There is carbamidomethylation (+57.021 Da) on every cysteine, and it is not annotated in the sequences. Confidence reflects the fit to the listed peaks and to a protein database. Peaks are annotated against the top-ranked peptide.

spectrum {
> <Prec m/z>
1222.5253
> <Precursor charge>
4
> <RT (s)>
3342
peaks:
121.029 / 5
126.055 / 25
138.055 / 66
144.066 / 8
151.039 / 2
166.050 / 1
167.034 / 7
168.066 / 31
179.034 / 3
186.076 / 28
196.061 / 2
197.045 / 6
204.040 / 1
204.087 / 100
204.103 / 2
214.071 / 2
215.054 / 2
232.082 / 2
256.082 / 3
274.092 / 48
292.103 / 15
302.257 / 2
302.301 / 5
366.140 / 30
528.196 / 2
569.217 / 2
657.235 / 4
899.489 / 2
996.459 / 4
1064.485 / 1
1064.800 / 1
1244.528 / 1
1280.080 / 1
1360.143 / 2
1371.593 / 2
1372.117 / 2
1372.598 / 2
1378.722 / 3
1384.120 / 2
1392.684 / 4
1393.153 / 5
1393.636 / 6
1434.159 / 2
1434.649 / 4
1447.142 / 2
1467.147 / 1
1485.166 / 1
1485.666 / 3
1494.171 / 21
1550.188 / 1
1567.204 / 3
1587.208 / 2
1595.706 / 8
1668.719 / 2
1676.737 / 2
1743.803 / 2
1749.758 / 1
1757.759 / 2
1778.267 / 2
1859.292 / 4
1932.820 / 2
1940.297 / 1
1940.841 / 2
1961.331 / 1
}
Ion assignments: -
Best match: none found
Neutral mass: 4886.072 Da

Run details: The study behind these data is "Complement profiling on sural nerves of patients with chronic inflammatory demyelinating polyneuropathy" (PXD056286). The sample material stems from Homo sapiens. Experimental condition: material: sural nerve. Protein digestion was performed with trypsin. The fragmentation method was HCD, and the measurements were made on Q Exactive HF.